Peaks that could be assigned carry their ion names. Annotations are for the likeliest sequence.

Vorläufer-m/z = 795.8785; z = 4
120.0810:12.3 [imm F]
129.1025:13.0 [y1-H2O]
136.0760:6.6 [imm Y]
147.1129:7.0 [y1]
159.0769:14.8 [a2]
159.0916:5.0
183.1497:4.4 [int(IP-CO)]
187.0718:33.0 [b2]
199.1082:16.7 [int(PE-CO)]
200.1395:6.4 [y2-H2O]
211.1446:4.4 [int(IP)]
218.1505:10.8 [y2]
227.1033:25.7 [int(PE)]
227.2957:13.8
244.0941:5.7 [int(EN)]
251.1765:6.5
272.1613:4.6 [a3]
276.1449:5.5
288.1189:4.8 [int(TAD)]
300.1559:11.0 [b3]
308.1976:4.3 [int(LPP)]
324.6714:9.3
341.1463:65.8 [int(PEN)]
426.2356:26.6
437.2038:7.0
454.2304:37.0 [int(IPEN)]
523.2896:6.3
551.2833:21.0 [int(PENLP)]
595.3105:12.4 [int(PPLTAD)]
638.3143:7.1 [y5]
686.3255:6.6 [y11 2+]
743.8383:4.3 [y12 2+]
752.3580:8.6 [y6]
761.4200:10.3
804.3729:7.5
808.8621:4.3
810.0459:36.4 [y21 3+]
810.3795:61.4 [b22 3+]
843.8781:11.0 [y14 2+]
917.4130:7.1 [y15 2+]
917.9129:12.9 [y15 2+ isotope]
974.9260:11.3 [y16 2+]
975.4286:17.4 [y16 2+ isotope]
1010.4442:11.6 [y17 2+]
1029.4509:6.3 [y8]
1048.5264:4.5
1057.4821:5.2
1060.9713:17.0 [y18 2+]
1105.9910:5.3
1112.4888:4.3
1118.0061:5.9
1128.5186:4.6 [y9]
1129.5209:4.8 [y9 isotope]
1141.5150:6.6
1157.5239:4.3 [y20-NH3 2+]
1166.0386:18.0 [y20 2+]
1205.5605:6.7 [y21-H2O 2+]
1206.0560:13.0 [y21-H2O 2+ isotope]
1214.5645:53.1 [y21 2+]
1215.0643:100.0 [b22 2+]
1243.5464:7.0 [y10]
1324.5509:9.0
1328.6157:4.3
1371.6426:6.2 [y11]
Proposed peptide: DAIPENLPPLTADFAEDKDVC(mmts)KNYQEAK (99%)
PTMs: methylthio (MMTS) blocking on C21; Theoretical neutral mass: 3179.4791 Da; Error: +1.8 ppm; Bond coverage: 18 of 27; Organism: Bos taurus; Measured neutral mass: 3179.485 Da

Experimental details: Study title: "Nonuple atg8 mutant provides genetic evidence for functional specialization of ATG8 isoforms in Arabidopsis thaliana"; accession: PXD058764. The sample analysed here came from Arabidopsis thaliana. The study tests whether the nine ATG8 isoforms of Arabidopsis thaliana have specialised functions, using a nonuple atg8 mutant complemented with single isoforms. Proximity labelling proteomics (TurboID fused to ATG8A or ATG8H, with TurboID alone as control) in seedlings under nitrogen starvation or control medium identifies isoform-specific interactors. Recorded for this sample: strain: Col-0; material: seedlings, 7-day-old; extract: streptavidin pull-down of biotinylated proteins, on-bead trypsin digest. Protease used: trypsin. Mass spectrometer Orbitrap Exploris 480, fragmentation HCD.